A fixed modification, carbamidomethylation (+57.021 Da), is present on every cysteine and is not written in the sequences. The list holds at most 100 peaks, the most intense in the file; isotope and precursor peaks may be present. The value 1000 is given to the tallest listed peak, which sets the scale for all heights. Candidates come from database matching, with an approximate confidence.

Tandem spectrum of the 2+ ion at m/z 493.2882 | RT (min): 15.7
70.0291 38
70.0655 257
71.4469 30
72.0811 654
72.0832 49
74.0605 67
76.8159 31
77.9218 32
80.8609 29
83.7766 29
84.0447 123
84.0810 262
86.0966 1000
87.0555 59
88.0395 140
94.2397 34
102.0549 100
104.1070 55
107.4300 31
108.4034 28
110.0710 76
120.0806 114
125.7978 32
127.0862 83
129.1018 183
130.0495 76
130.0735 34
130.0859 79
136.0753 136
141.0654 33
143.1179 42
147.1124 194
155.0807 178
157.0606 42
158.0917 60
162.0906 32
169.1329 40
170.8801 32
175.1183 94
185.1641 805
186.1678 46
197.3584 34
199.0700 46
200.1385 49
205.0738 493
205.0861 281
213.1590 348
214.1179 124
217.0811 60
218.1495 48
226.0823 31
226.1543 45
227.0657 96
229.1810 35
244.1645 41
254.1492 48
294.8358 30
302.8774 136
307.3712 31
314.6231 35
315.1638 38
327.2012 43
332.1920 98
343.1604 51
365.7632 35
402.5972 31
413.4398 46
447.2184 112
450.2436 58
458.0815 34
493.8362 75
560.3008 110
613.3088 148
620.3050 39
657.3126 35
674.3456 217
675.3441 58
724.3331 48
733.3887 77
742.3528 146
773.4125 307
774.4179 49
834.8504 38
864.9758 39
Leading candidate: LVVNIDNAK
Assignment confidence: 99%
Precursor error: +1.5 ppm | Explained intensity: 54% | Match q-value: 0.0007 | Order not shown by the fragments: L1-V2
Interpreted peaks:
72.0811 → imm(V)
84.0810 → imm(K-NH3)
86.0966 → imm(L/I)
87.0555 → imm(N)
88.0395 → imm(D)
129.1018 → y1-H2O
130.0859 → y1-NH3
147.1124 → y1
185.1641 → a2
186.1678 → a2 isotope
200.1385 → y2-H2O
213.1590 → b2
214.1179 → int(VN)
218.1495 → y2
315.1638 → y3-NH3
327.2012 → int(VNI)
332.1920 → y3
343.1604 → int(NID)
447.2184 → y4
560.3008 → y5
657.3126 → y6-NH3
674.3456 → y6
675.3441 → y6 isotope
773.4125 → y7
774.4179 → y7 isotope

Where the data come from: The sample was taken from Mus musculus. Protease: trypsin. Fragmentation by HCD; spectra measured on Q Exactive.